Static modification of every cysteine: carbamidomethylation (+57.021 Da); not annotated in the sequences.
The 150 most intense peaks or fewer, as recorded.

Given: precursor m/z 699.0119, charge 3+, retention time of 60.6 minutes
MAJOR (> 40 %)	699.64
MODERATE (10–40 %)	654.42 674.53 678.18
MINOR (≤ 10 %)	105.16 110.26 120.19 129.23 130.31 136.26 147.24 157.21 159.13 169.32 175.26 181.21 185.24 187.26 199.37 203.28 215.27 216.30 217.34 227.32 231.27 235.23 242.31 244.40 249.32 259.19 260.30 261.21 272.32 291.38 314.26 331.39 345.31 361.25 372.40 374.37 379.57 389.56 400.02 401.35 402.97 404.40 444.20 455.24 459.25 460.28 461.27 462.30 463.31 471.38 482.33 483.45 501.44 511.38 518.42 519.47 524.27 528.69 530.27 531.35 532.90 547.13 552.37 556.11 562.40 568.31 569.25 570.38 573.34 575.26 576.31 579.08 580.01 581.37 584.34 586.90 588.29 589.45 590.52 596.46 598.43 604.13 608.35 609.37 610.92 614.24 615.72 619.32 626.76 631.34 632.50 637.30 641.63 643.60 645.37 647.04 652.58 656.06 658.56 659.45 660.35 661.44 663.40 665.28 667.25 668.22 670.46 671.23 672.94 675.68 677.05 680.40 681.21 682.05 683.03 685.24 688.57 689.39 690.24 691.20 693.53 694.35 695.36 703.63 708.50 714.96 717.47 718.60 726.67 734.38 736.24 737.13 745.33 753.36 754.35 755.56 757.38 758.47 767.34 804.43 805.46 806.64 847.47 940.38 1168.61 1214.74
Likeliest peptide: SQDSGIAEMEELPVPHN(deam)IK
Match probability: 0.80
Close rivals: SQDSGIAEMEELPVPHNIK selected as M+1 - 0.10
A deamidated peptide is hard to tell from a heavier isotope of the unmodified one.
Protein: Phytanoyl-CoA hydroxylase-interacting protein-like (Phyhipl, Q8BGT8)
Protein positions: 38-56
Taxon: Mus musculus
Fragment annotation (top candidate):
147.24: y1
260.30: y2
524.27: y9 2+
588.29: b6
654.42: y11 2+
708.50: y6
754.35: y13 2+

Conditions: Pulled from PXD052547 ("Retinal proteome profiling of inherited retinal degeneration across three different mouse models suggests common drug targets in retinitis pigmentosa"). Source species: Mus musculus. Conditions of this sample: material: retina; genotype: RhoP23H/WT heterozygous; health: retinitis pigmentosa model (autosomal dominant). Enzyme: trypsin. Spectra were recorded on Orbitrap Fusion Lumos using HCD fragmentation. Low-resolution MS/MS; allow 0.5 m/z on fragment masses.